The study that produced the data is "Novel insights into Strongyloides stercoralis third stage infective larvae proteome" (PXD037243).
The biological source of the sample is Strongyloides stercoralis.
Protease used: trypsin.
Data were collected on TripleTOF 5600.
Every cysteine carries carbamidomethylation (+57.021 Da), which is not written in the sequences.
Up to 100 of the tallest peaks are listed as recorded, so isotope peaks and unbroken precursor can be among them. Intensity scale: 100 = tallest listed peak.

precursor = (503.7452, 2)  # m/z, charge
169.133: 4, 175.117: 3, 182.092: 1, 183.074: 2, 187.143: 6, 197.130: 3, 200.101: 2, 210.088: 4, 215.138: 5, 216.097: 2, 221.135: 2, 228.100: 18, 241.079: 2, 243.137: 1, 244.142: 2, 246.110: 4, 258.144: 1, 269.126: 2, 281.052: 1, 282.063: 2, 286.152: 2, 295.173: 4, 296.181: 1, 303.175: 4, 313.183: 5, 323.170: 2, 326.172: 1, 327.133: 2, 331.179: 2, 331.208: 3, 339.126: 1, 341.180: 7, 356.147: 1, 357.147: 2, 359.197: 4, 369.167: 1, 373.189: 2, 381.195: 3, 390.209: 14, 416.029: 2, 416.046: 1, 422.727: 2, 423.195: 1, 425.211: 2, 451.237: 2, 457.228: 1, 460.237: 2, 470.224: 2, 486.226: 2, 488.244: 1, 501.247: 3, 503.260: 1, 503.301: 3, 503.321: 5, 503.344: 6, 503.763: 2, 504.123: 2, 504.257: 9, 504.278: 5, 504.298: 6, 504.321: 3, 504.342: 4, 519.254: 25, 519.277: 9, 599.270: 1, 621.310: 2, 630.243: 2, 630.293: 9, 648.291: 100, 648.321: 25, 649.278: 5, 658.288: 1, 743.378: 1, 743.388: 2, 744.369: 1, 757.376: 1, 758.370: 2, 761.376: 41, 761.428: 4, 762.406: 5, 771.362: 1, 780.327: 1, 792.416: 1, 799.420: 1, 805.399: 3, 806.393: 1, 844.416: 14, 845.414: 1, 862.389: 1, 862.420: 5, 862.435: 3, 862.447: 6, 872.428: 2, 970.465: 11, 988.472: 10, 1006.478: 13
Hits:
#1 GSTIEESQR [secure]
Formula: C39H67N13O18
Monoisotopic mass: 1005.4727 Da
Backbone bonds with an ion: 7 of 8
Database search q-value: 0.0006
Precursor neutral mass: 1005.476 Da
Marked peaks:
- y1, 175.117
- int. TI-CO, 187.143
- int. TI-H2O, 197.130
- int. TI, 215.138
- int. SQ, 216.097
- b3-H2O, 228.100
- b3, 246.110
- y2-NH3, 286.152
- y2, 303.175
- b4-H2O, 341.180
- b4, 359.197
- y3-NH3, 373.189
- y6 2+, 381.195
- y3, 390.209
- y7-NH3 2+, 423.195
- a5, 460.237
- b5-H2O, 470.224
- b5, 488.244
- y4-H2O, 501.247
- y4, 519.254
- b6-H2O, 599.270
- y5-H2O, 630.293
- y5, 648.291
- y6-H2O, 743.378
- y6, 761.376
- y7-H2O, 844.416
- y7-H2O isotope, 845.414
- y7, 862.420
- precursor, 1006.478